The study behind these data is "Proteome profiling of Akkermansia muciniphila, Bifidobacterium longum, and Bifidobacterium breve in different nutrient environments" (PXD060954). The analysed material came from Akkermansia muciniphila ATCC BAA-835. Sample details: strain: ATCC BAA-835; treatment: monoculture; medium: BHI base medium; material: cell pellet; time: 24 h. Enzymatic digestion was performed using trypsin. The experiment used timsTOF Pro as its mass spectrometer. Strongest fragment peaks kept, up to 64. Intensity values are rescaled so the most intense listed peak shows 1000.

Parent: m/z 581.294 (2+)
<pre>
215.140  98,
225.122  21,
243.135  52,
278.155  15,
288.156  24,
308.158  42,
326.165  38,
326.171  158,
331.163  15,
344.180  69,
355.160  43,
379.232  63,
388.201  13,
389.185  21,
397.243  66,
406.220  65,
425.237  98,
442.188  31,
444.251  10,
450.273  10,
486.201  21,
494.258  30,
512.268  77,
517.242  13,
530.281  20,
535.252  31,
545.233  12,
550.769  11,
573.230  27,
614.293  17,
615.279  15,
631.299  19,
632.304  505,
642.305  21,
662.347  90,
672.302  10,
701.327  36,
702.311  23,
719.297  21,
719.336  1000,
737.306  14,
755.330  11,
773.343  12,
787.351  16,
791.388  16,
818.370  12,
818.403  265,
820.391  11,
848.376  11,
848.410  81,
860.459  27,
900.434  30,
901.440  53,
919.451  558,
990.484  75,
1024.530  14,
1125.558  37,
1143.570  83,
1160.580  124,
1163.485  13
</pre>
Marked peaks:
278.155	y_2+
535.252	y_4+
632.304	y_5+
719.336	y_6+
818.403	y_7+
919.451	y_8+
243.135	b_2+
344.180	b_3+
530.281	b_5+
388.201	y_3-H2O+
389.185	y_3-NH3+
517.242	y_4-H2O+
614.293	y_5-H2O+
615.279	y_5-NH3+
701.327	y_6-H2O+
702.311	y_6-NH3+
901.440	y_8-H2O+
225.122	b_2-H2O+
326.171	b_3-H2O+
425.237	b_4-H2O+
512.268	b_5-H2O+
215.140	a_2+
288.156	int(TVS)
355.160	int(PEQ)
442.188	int(SPEQ)
486.201	int(PEQM)
Rank 1: EITVSPEQMK
Match probability: 99%
Alternative assignments: nothing close
Modified residues: none
Matched intensity: 74%
Backbone bonds with an ion: 6 of 9
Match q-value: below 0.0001
Organism: Akkermansia muciniphila
Order not fixed by the main ion series: E1-I2, E7-Q8, M9-K10
Probable second peptide in the scan: AVAAGEPDGFVK (2+, m/z 580.79): y_6+ 662.347, y_7+ 791.388, y_8+ 848.410, y_10+ 990.484